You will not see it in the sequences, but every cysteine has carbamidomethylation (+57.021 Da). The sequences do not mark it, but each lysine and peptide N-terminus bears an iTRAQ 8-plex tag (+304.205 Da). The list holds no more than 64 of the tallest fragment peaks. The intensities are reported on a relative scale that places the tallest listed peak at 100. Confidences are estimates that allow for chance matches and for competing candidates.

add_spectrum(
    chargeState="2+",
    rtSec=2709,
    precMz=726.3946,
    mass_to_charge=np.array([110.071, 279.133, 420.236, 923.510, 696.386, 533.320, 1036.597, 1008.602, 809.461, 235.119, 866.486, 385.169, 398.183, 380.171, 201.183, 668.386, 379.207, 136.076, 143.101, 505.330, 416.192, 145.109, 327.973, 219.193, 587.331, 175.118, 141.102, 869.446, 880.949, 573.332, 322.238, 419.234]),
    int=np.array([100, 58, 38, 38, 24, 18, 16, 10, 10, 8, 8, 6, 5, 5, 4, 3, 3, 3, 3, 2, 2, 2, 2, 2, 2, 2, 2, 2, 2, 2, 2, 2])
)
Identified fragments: immonium H at 110.071; immonium Y at 136.076; internal HP at 235.119; y2 at 279.133; y3-H2O at 398.183; y3 at 416.192; b1 at 420.236; a2 at 505.330; b2 at 533.320; b8++ at 587.331; a3 at 668.386; b3 at 696.386; b4 at 809.461; b5 at 866.486; b6 at 923.510; a7 at 1008.602; b7 at 1036.597
Best hit: DIYLGGLHPY, high
Calculated mass: 1450.7763 Da
Backbone bonds with an ion: 8 of 9
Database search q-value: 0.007
Neutral mass: 1450.775 Da
Peptide ends: one end was not made by the enzyme

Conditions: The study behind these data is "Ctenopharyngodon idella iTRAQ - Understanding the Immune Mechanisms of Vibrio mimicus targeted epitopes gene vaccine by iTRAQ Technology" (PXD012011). Sample organism: Ctenopharyngodon idella. The digesting enzyme was trypsin. The experiment used Q Exactive as its mass spectrometer.